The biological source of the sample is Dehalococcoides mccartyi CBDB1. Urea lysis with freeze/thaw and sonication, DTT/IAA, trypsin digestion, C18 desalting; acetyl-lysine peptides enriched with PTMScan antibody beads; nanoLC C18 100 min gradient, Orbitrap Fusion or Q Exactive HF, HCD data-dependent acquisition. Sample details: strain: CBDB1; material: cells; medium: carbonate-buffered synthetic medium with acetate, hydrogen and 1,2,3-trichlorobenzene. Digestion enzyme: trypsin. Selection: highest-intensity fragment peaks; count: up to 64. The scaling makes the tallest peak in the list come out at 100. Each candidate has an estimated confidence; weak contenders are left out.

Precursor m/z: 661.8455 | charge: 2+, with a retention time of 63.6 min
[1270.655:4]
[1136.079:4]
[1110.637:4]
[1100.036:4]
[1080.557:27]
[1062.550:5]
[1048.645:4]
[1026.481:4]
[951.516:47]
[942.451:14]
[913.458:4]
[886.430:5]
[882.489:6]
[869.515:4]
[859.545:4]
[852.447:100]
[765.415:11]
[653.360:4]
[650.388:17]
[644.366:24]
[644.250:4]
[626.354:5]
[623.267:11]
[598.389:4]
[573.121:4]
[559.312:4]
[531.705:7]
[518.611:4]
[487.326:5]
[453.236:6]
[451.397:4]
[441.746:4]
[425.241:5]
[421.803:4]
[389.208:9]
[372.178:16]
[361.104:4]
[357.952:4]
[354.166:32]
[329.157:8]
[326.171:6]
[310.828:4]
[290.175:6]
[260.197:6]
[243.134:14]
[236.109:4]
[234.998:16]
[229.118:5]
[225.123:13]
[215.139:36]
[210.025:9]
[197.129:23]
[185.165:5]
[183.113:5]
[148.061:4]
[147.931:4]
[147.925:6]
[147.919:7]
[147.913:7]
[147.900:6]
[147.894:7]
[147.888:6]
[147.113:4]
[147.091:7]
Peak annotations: y(1) = 147.11, a(2) = 215.14, b(2)-H2O = 225.12, EV internal = 229.12, b(2) = 243.13, y(2) = 260.20, b(3)-H2O = 354.17, b(3) = 372.18, b(4)-H2O = 453.24, y(4) = 487.33, y(5) = 650.39, y(6) = 765.42, y(7) = 852.45, y(8) = 951.52, y(9)-H2O = 1062.55, y(9) = 1080.56
Best match: ELEVSDYQVLK, probability 99%
Molecular formula: C59H95N13O21; Calculated monoisotopic mass: 1321.6765 Da; Error: -0.1 ppm; Bonds covered: 8 of 10; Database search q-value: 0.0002; Precursor neutral mass: 1321.676 Da; Order not fixed by the main ion series: E1-L2, Q8-V9